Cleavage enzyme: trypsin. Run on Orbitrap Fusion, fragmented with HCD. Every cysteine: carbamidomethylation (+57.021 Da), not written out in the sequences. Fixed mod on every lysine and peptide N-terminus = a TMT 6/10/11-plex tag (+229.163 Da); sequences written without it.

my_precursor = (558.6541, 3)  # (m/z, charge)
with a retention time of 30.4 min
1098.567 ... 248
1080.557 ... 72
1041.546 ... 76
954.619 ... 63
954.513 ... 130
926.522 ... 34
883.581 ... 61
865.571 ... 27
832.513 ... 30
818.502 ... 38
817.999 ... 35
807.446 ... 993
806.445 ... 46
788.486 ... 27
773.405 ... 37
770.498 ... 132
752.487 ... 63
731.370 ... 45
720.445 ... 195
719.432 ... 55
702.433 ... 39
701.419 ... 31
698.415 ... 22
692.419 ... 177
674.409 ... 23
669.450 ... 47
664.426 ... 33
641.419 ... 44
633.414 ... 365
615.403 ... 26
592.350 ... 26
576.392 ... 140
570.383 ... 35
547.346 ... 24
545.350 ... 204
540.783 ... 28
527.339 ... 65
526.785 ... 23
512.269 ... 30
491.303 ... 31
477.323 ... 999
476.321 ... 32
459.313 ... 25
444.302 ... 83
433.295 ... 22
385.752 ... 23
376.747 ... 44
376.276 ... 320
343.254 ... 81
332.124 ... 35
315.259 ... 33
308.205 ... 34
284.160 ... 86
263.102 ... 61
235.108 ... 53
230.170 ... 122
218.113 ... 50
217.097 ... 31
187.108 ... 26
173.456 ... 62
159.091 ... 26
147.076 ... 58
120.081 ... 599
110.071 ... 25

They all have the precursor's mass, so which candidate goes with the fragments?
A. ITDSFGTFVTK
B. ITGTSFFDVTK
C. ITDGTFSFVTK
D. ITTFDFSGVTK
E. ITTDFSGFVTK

D (ITTFDFSGVTK). Count of matched b and y ions: 6 for A, 6 for B, 6 for C, 13 for D and 8 for E.

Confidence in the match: secure
Fragment annotation: 477.323 y2 | 807.446 b5 | 120.081 imm(F) | 633.414 y4 | 376.276 y1 | 1098.567 b8 | 545.350 b3 | 720.445 y5 | 692.419 b4 | 576.392 y3 | 954.513 b6 | 230.170 whole tag | 444.302 b2 | 343.254 b1 | 1041.546 b7 | 1080.557 b8-H2O | 527.339 b3-H2O | 263.102 FD internal | 235.108 FS internal | 702.433 y5-H2O | 926.522 a6 | 308.205 y4-H2O^2+ | 664.426 a4 | 315.259 a1 | 217.097 FS-H2O internal | 615.403 y4-H2O | 459.313 y2-H2O | 674.409 b4-H2O